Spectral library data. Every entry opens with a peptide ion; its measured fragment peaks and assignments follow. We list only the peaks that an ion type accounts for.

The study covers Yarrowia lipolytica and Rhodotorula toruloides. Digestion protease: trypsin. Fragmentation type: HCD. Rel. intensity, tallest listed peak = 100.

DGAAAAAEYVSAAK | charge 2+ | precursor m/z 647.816
115.085|5.4 internal AA-CO
129.101|2.4 y1-H2O
143.080|6.7 internal AA
145.059|5.0 a2
147.112|3.1 y1
173.054|30.8 b2
200.102|4.7 internal GAA
214.117|4.2 internal AAA
216.097|5.6 a3
218.148|5.3 y2
244.091|65.2 b3
271.139|8.2 internal GAAA
285.155|2.3 internal AAAA
289.186|6.5 y3
297.117|7.8 b4-H2O
315.128|35.1 b4
358.171|8.2 a5
368.155|8.7 b5-H2O
376.217|21.4 y4
386.165|27.0 b5
439.191|4.1 b6-H2O
457.204|13.7 b6
475.286|9.4 y5
528.238|2.8 b7
638.348|19.2 y6
657.277|3.5 b8
749.385|2.6 y7-H2O
767.390|30.6 y7
838.428|74.5 y8
909.464|100.0 y9
980.501|80.5 y10
1051.537|37.1 y11
Probability: 0.99

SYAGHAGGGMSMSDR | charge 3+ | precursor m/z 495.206
110.071|13.3 Imm-H
136.075|15.5 Imm-Y
175.118|11.5 y1
195.088|5.2 internal GH
223.107|100.0 a2
251.102|14.7 b2
266.123|22.7 internal AGH
337.161|16.6 internal AGHA
377.177|32.3 y3
508.220|27.4 y4
553.232|26.7 y11 2+
581.739|16.5 y12 2+
595.251|39.4 y5
608.252|15.7 y13-H2O 2+
617.259|77.9 y13 2+
758.324|21.5 b9
840.335|9.9 y8
889.366|9.7 b10
897.355|51.3 y9
968.390|38.1 y10
Probability: 0.99

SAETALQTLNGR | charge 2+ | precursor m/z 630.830
131.080|22.8 a2
145.096|1.5 internal TA-CO
159.075|31.0 b2
173.091|3.5 internal TA
175.118|3.4 y1
201.086|2.9 internal AE
203.102|1.7 internal ET-CO
213.086|8.4 internal ET-H2O
231.096|5.1 internal ET
232.139|10.3 y2
242.149|2.7 internal LQ
260.124|1.9 a3
270.108|3.0 b3-H2O
284.123|8.3 internal AET-H2O
288.118|19.5 b3
302.133|5.8 internal AET
335.683|2.2 y6-H2O 2+
346.182|21.9 y3
371.155|9.7 b4-H2O
389.166|12.0 b4
392.226|2.1 y7-H2O 2+
401.231|2.9 y7 2+
432.207|2.8 a5
442.192|28.0 b5-H2O
459.266|19.2 y4
460.202|19.6 b5
478.269|2.4 y9-H2O 2+
487.273|3.2 y9 2+
542.300|2.0 y5-H2O
542.787|3.1 y10-H2O 2+
545.294|2.6 a6
555.277|11.0 b6-H2O
560.314|58.3 y5
573.287|8.8 b6
578.312|3.2 y11-H2O 2+
621.824|18.2 parent-H2O 2+
670.362|9.4 y6-H2O
671.346|10.4 y6-NH3
688.372|86.8 y6
701.344|2.7 b7
783.445|3.9 y7-H2O
801.456|100.0 y7
855.470|2.9 y8-NH3
872.493|59.7 y8
897.471|1.9 b9-H2O
955.521|3.2 y9-H2O
956.506|3.0 y9-NH3
973.540|59.9 y9
1084.574|4.5 y10-H2O
1102.581|20.2 y10
Probability: 0.99

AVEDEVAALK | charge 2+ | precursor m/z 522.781
129.101|2.0 y1-H2O
130.085|2.0 y1-NH3
143.117|68.7 a2
147.112|5.0 y1
171.111|28.6 b2
201.122|3.0 internal VE-CO
227.065|1.9 internal ED-H2O
229.117|4.5 internal VE
245.076|1.8 internal ED
260.196|5.5 y2
300.154|2.3 b3
331.233|6.9 y3
344.145|1.2 internal VED
356.107|2.5 internal EDE-H2O
374.117|1.6 internal EDE
402.270|10.9 y4
415.181|1.9 b4
437.729|1.5 y8 2+
487.261|3.1 y9 2+
501.338|6.6 y5
526.213|3.3 b5-H2O
544.226|1.9 b5
612.375|1.1 y6-H2O
630.380|7.9 y6
745.407|27.4 y7
856.439|9.5 y8-H2O
857.429|2.4 y8-NH3
874.449|100.0 y8
973.511|2.2 y9
Probability: 0.99

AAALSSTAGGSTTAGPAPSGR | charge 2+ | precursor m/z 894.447
143.080|4.7 b2
169.097|4.7 internal PA
214.117|18.8 b3
299.207|4.5 a4
327.202|8.4 b4
343.198|3.6 internal AALS
414.233|6.1 b5
416.224|33.9 y4
584.310|21.6 y6
641.334|40.6 y7
655.339|6.4 b8-H2O
712.368|17.5 y8
787.392|4.1 b10
813.418|16.0 y9
914.462|14.4 y10
1001.495|11.5 y11
1058.518|22.7 y12
1115.540|100.0 y13
1186.575|47.9 y14
1287.625|25.2 y15
1374.658|23.0 y16
1461.691|35.6 y17
Probability: 0.99